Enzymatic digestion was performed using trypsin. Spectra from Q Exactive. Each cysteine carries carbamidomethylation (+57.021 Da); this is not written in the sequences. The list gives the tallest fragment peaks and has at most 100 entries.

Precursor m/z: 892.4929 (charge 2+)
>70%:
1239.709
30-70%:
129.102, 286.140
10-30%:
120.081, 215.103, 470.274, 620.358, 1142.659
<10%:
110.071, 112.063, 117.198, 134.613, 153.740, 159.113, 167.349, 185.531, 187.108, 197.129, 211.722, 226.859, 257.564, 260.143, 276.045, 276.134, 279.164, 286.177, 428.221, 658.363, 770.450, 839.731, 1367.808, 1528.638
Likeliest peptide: DVAMKPPSVYLLPPTR 90%
Molecular formula: C82H134N20O22S; Share of listed intensity explained: 66%; Bond coverage: 6 of 15; Observed mass: 1782.971 Da; Residues whose order the peaks leave open: D1-V2, P7-L12, P13-R16
Fragment matches: 187.108 a2, 215.103 b2, 260.143 int MK, 286.140 b3, 470.274 y4, 620.358 y11 2+, 1142.659 y10, 1239.709 y11, 1367.808 y12